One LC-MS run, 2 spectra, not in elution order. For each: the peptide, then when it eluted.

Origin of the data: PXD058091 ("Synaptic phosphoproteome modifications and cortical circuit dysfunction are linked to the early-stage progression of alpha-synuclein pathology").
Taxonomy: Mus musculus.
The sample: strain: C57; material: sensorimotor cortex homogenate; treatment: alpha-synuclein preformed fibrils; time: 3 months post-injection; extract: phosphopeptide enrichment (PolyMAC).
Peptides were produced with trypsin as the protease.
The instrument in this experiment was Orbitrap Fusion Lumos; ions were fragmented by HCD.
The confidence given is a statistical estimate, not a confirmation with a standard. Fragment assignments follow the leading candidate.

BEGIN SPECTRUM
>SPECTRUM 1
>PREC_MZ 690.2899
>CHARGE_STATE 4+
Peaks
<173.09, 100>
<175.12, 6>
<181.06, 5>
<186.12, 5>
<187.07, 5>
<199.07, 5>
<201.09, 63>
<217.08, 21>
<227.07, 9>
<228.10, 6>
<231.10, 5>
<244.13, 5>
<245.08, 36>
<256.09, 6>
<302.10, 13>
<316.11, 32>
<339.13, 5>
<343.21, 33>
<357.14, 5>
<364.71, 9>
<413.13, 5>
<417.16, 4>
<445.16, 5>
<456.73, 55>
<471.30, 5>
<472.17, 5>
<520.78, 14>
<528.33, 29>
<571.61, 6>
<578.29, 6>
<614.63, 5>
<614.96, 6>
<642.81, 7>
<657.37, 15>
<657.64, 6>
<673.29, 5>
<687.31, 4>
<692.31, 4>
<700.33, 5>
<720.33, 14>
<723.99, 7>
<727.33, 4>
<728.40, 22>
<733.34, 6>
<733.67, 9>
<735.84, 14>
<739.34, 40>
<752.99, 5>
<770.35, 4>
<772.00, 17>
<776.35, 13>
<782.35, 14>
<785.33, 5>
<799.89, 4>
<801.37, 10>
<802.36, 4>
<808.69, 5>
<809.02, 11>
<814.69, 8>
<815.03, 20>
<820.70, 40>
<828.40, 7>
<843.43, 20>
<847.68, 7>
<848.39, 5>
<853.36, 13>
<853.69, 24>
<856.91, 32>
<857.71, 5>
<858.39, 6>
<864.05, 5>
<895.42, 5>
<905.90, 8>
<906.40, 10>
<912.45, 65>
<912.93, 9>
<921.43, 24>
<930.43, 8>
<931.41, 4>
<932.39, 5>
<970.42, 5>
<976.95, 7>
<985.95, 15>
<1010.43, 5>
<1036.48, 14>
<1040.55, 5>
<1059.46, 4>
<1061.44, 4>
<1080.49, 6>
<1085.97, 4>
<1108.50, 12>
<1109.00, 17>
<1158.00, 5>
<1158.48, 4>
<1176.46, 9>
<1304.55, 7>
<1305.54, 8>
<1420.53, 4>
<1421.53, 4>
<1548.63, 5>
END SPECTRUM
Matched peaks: 175.12 -> y1 +R | 343.21 -> y3 +PA | 471.30 -> y4 +K | 528.33 -> y5 +G | 657.37 -> y6 +E | 728.40 -> y7 +A | 364.71 -> y7^2 | 843.43 -> y8 +D | 1010.43 -> y9 +S(ph) | 905.90 -> y17^2 | 970.42 -> y18^2 +E | 723.99 -> y20^3 +TE | 752.99 -> y21^3 +S | 772.00 -> y22^3 +G | 853.36 -> y24^3 +DE | 201.09 -> b2 +AE | 316.11 -> b3 +D | 445.16 -> b4 +E | 912.45 -> y9-H3PO4 | 456.73 -> y9-H3PO4^2 | 1040.55 -> y10-H3PO4 | 520.78 -> y10-H3PO4^2 | 578.29 -> y11-H3PO4^2 | 642.81 -> y12-H3PO4^2 | 700.33 -> y13-H3PO4^2 | 735.84 -> y14-H3PO4^2 | 799.89 -> y15-H3PO4^2 | 828.40 -> y16-H3PO4^2 | 856.91 -> y17-H3PO4^2 | 921.43 -> y18-H3PO4^2 | 985.95 -> y19-H3PO4^2 | 1036.48 -> y20-H3PO4^2 | 1108.50 -> y22-H3PO4^2 | 173.09 -> a2 | 417.16 -> a4 | 186.12 -> int GK | 187.07 -> int EG | 217.08 -> int ED-CO | 227.07 -> int ED-H2O | 231.10 -> int TE | 244.13 -> int DK | 245.08 -> int ED | 302.10 -> int DEG | 853.69 -> y24^3 13C | 906.40 -> y17^2 13C | 1109.00 -> y22-H3PO4^2 13C
Proposed sequence: AEDEGSTEEGGKADEDKS(ph)DAEGKPAR (99%)
Elution time: 10.6 minutes

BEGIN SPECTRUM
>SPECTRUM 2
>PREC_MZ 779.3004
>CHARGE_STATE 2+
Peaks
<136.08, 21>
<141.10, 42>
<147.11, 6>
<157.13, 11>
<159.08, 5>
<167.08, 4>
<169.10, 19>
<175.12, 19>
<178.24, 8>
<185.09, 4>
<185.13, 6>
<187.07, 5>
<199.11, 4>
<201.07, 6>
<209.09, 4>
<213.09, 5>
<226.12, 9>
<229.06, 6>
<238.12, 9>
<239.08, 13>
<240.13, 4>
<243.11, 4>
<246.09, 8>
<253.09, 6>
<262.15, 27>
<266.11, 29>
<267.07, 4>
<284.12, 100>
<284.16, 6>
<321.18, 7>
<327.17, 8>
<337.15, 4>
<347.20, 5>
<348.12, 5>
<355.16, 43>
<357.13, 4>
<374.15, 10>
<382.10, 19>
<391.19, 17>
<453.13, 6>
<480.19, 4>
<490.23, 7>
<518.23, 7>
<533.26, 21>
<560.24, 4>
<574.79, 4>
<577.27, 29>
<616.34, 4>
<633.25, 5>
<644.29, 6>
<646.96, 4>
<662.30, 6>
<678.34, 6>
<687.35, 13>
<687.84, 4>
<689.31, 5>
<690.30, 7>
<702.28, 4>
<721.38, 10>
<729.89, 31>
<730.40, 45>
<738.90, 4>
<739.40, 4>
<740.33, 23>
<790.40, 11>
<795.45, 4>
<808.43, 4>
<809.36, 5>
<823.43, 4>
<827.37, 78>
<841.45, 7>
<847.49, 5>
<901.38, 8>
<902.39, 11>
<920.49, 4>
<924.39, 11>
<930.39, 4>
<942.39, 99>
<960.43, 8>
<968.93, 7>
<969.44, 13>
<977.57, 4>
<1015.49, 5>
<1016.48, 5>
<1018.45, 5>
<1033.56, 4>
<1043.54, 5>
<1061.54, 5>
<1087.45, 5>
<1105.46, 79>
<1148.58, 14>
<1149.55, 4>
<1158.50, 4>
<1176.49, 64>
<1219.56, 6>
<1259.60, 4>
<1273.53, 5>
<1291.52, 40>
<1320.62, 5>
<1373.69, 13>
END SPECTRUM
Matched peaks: 175.12 -> y1 +R | 262.15 -> y2 +S | 391.19 -> y3 +E | 577.27 -> y4 +W | 740.33 -> y5 +Y | 827.37 -> y6 +S | 942.39 -> y7 +D | 1105.46 -> y8 +Y | 1176.49 -> y9 +A | 1291.52 -> y10 +D | 267.07 -> b2 +S(ph)V | 382.10 -> b3 +D | 453.13 -> b4 +A | 560.24 -> y4-NH3 | 809.36 -> y6-H2O | 924.39 -> y7-H2O | 1087.45 -> y8-H2O | 1158.50 -> y9-H2O | 1273.53 -> y10-H2O | 169.10 -> b2-H3PO4 | 284.12 -> b3-H3PO4 | 355.16 -> b4-H3PO4 | 518.23 -> b5-H3PO4 | 633.25 -> b6-H3PO4 | 239.08 -> a2 | 159.08 -> int DA-CO | 187.07 -> int DA | 136.08 -> immonium Y
Proposed sequence: S(ph)VDAYDSYWESR (99%)
Elution time: 57.6 minutes